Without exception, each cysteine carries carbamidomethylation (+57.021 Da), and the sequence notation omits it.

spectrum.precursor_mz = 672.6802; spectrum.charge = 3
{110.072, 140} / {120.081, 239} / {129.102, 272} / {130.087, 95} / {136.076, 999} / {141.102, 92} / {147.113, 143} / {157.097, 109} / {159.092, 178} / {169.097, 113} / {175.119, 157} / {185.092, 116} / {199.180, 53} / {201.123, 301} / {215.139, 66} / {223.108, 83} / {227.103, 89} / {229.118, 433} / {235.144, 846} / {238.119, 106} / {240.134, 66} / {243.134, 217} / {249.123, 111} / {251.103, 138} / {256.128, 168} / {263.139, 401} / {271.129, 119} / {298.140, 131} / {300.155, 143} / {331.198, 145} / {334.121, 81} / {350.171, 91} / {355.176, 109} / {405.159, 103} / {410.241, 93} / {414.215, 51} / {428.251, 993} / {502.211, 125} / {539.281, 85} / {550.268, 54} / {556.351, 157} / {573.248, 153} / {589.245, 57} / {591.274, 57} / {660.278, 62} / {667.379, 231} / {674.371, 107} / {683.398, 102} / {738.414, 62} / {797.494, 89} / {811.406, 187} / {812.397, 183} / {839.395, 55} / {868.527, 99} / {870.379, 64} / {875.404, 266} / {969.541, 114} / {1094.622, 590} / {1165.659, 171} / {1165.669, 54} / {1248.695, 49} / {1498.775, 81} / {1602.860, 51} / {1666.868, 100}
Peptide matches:
  VYSPAWM[Oxidation]APEALQKPPSK	secure
Molecular formula: C93H142N22O26S
Calculated monoisotopic mass: 2015.0186 Da
Explained intensity: 69%
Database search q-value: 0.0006
From protein: Integrin-linked protein kinase (LOC118272713, A0A2H1V9X2)
Organism: Spodoptera frugiperda
Fragment assignments: y1 = 147.11, y3 = 331.20, y4 = 428.25, y5 = 556.35, y7 = 797.49, y8 = 868.53, y10 = 1094.62, y11 = 1165.66, y13 = 1498.78, y15 = 1666.87, b2 = 263.14, b3 = 350.17, y1-H2O = 129.10, y1-NH3 = 130.09, y3-H2O++ = 157.10, y4-H2O = 410.24, y6-NH3 = 667.38, y12-CH4SO = 1248.70, y15-CH4SO = 1602.86, a2 = 235.14, internal PA-CO = 141.10, internal PA = 169.10, internal SP = 185.09, internal YS-CO = 223.11, internal PE = 227.10, internal SPA-H2O = 238.12, internal YS = 251.10, internal SPA = 256.13, internal APE = 298.14, internal WM[Oxidation] = 334.12, internal PAW = 355.18, internal AWM[Oxidation] = 405.16, internal PAWM[Oxidation] = 502.21, internal PEALQ = 539.28, internal PAWM[Oxidation]A = 573.25, immonium Y = 136.08, immonium W = 159.09

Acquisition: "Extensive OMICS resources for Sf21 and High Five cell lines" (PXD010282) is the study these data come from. Species listed for the study: Spodoptera frugiperda and Trichoplusia ni. Sample details: strain: Sf21; material: cells; extract: tryptic peptides, high pH reversed-phase prefractionated; method: MaxQuant Andromeda peak list, HCD FTMS. The proteins were cleaved with trypsin. Fragment m/z values are singly charged equivalents where a charge could be assigned, and as recorded otherwise.